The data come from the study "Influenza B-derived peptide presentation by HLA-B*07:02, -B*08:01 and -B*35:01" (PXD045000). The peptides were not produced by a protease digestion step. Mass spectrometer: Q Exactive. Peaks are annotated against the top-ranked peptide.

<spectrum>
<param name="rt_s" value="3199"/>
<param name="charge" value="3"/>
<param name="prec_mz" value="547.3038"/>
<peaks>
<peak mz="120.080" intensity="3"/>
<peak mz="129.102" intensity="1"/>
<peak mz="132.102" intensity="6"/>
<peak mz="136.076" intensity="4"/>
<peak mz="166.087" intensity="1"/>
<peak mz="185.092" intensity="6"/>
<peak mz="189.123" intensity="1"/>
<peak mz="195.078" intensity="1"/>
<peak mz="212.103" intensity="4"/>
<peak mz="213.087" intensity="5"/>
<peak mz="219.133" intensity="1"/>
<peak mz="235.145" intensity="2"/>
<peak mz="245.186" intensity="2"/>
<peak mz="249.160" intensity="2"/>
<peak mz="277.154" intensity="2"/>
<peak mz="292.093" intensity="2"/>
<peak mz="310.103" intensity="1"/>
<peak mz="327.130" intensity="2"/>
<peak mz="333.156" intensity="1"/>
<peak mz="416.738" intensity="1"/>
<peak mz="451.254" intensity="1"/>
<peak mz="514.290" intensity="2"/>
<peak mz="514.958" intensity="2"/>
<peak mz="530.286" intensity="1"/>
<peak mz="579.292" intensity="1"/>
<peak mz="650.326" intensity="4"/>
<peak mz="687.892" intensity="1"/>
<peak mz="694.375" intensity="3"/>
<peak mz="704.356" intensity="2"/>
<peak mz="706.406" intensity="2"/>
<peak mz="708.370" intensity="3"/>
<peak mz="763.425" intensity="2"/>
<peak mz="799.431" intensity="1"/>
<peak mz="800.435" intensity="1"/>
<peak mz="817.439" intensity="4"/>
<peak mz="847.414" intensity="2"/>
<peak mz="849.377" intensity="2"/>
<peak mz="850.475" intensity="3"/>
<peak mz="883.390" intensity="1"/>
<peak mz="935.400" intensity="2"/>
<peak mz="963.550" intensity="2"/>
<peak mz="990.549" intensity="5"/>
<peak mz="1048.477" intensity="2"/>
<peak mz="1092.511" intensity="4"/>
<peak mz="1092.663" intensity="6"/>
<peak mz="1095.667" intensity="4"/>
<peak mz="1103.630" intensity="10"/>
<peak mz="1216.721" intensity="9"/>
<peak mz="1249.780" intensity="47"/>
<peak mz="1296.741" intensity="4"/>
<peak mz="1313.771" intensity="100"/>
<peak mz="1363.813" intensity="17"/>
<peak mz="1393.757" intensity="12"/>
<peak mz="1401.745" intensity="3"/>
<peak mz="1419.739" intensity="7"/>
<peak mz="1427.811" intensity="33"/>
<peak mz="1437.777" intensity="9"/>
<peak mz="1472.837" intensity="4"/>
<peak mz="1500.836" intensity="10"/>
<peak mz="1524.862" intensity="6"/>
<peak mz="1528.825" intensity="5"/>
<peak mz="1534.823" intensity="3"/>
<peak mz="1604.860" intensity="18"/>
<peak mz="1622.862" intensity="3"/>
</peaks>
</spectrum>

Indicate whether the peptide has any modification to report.
Yes; oxidation on M14.

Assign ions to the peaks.
1313.771 y12 | 1249.780 y12-CH4SO | 1427.811 y13 | 1363.813 y13-CH4SO | 1103.630 y10 | 1216.721 y11 | 185.092 a2 | 1524.862 y14 | 990.549 y9 | 213.087 b2 | 650.326 y6 | 212.103 PN internal | 1296.741 y12-NH3 | 327.130 b3 | 195.078 b2-H2O | 579.292 y5 | 310.103 b3-NH3

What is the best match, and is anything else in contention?
DPNPLIRALAVRTM[Oxidation]G (confident)